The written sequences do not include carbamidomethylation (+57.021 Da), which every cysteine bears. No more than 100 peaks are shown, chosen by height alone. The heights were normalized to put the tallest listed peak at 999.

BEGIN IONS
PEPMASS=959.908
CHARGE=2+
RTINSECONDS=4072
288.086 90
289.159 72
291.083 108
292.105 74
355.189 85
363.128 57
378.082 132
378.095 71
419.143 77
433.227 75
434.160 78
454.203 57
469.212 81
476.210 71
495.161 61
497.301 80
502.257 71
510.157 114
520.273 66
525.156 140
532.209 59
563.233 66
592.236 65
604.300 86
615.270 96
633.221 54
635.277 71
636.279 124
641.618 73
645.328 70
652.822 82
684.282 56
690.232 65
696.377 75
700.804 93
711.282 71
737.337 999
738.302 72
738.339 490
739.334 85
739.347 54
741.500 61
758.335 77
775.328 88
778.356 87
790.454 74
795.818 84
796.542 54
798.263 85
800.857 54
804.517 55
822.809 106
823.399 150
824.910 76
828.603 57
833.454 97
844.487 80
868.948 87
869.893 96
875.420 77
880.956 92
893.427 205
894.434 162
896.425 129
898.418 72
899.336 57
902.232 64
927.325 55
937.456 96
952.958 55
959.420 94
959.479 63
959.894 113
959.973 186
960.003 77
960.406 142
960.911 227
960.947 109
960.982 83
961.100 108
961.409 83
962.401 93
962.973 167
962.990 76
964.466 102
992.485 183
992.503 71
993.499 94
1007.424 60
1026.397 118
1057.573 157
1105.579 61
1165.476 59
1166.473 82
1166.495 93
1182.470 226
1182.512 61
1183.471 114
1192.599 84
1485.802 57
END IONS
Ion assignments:
ion	m/z
b3	378.095
y3	454.203
b4	525.156
y5	737.337
y5 isotope	738.339
y5 2nd isotope	739.347
y7	893.427
y7 isotope	894.434
a8	899.336
b8	927.325
y8	992.503
b9	1026.397
y9	1105.579
b11	1182.470
b11 isotope	1183.471
y10	1192.599
Suggested sequence: GCCFDSSIVGVPWCFK (high)
Elemental formula: C85H123N21O24S3 | Calculated mass: 1917.8212 Da | Order not fixed by the main ion series: G1-C3, D5-S6, G10-V11, P12-W13, C14-K16

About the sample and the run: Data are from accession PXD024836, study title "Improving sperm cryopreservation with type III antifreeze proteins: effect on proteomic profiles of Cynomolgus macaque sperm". The sample: organism: Macaca fascicularis; material: sperm. Proteins were subjected to digestion with trypsin. Acquisition was done on timsTOF Pro.